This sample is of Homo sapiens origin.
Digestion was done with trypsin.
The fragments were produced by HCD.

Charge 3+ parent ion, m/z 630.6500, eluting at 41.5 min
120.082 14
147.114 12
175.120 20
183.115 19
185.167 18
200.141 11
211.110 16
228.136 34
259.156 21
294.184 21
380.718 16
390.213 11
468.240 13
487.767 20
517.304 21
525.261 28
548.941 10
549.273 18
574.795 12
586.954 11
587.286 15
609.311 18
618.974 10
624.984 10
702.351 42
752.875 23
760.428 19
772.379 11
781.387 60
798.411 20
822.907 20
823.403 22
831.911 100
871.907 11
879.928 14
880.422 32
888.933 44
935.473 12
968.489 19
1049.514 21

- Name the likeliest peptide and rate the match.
  LNTGTWQDVDKDWRR
Chance of being right: 99%
Competing matches: none found

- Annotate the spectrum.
  175.120 is y1, 200.141 is a2, 211.110 is b2-NH3, 228.136 is b2, 259.156 is y3++, 380.718 is y5++, 487.767 is y7++, 517.304 is y3, 609.311 is y9++, 702.351 is y10++, 752.875 is y11++, 760.428 is y5, 772.379 is y12-H2O++, 781.387 is y12++, 822.907 is y13-H2O++, 823.403 is y13-NH3++, 831.911 is y13++, 879.928 is y14-H2O++, 880.422 is y14-NH3++, 888.933 is y14++

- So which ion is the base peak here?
  m/z 831.911 corresponds to y13++, i.e. the last 13 residues (TGTWQDVDKDWRR), charge 2+.

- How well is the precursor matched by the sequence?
  The theoretical value, m/z 630.6466, yields a relative error of +5.4 ppm.

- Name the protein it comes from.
  Bifunctional peptidase and arginyl-hydroxylase JMJD5 (KDM8, Q8N371), residues 79 to 93.

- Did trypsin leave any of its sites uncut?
  2 (after K11 and R14).